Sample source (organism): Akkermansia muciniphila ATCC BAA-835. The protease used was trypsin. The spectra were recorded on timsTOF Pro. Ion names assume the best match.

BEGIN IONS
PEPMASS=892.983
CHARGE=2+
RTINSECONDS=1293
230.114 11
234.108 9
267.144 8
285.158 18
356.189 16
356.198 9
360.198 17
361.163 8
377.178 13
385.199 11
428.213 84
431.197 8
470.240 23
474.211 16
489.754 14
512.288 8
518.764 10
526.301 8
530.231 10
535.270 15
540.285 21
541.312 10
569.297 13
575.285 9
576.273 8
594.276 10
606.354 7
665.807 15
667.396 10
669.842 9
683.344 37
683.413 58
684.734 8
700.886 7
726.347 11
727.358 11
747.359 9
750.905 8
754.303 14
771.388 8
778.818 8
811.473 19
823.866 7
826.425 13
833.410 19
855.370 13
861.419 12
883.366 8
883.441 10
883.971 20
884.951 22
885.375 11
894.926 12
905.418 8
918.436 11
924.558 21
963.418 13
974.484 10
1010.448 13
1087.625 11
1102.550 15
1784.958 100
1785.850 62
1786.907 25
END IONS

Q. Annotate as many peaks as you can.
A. y3 at 360.198 | y6 at 683.413 | y7 at 811.473 | y8 at 924.558 | y9 at 1087.625 | y14++ at 750.905 | b3 at 285.158 | b4 at 356.189 | b6 at 470.240 | b7 at 569.297 | b9 at 861.419 | b10 at 974.484 | b11 at 1102.550 | b3-H2O at 267.144 | a9 at 833.410 | parent-H2O++ at 883.971 | parent at 1784.958

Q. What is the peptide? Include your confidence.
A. GQVAGGVEYLQPLLNAR
Confidence: 99%
Could also be: -